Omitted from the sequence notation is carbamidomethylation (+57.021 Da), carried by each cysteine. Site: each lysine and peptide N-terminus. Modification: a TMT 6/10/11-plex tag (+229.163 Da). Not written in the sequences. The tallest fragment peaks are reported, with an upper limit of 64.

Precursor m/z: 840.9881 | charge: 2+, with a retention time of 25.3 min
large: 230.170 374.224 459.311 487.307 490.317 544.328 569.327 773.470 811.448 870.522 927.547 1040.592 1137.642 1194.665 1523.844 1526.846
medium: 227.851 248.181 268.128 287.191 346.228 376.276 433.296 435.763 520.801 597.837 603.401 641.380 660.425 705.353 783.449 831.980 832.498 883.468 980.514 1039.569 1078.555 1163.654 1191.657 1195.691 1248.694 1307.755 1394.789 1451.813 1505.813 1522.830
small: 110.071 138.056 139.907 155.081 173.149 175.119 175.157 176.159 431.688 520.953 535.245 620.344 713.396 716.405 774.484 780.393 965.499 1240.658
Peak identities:
376.276	y1
433.296	y2
490.317	y3
603.401	y4
660.425	y5
773.470	y6
870.522	y7
435.763	y7++
927.547	y8
1040.592	y9
520.801	y9++
1137.642	y10
569.327	y10++
1194.665	y11
597.837	y11++
1307.755	y12
1394.789	y13
287.191	b1
374.224	b2
487.307	b3
544.328	b4
641.380	b5
811.448	b7
1191.657	b11
346.228	a2
459.311	a3
783.449	a7
1163.654	a11
831.980	precursor-H2O++
155.081	internal GP
268.128	internal GPP(ox)
230.170	intact tag
Putative IDs:
1. GSLGPP(ox)GPP(ox)GLGGK - high, 90%
Modifications: oxidation on P6 and oxidation on P9 | Formula: C69[13C]8H127N17[15N]2O22 | Mass error: +0.3 ppm | Share of listed intensity explained: 80% | Cleavages seen: 13 of 13 | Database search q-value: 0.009 | Organism: Homo sapiens | Observed mass: 1679.962 Da | Stretches of unproven order: none

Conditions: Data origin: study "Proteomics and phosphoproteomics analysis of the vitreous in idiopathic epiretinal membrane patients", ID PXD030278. Biological source: Homo sapiens. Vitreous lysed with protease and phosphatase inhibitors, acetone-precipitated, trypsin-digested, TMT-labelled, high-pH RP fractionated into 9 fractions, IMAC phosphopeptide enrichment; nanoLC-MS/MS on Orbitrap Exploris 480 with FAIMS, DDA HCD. Recorded for this sample: material: vitreous humor. Protease for the digest: trypsin. Instrument used: Orbitrap Exploris 480. Fragmentation used: HCD.